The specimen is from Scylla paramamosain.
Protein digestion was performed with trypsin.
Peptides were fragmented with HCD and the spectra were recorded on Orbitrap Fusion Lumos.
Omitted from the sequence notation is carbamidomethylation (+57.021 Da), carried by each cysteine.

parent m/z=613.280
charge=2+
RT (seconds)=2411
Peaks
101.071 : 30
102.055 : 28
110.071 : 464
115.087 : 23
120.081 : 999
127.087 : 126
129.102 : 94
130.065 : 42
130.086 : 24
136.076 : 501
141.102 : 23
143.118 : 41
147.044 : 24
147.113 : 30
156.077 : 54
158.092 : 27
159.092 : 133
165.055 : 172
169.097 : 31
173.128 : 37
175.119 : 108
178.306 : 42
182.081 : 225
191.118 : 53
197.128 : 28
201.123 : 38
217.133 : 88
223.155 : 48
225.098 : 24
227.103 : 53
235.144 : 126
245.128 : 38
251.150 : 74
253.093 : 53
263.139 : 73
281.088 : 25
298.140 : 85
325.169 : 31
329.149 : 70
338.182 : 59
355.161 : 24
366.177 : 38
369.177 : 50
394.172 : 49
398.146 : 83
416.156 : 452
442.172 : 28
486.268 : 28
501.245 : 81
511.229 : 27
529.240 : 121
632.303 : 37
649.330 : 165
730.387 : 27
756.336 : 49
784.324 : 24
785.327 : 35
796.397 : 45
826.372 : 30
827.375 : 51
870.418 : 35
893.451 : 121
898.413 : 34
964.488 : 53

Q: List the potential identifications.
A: YDHLPEAAFY
Confidence in the match: near certain, 99%
Alternative assignments: none close

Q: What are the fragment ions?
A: 182.08 y1, 329.15 y2, 416.16 b3, 529.24 b4, 826.37 b7, 398.15 b3-H2O, 511.23 b4-H2O, 501.25 a4, 223.16 internal HL-CO, 225.10 internal DH-CO, 227.10 internal PE, 251.15 internal HL, 253.09 internal DH, 298.14 internal PEA, 366.18 internal DHL, 369.18 internal PEAA, 102.06 Imm-E, 110.07 Imm-H, 120.08 Imm-F, 136.08 Imm-Y

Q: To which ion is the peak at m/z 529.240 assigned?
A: m/z 529.240 is identified as b4, representing the first 4 residues (YDHL), charge 1+.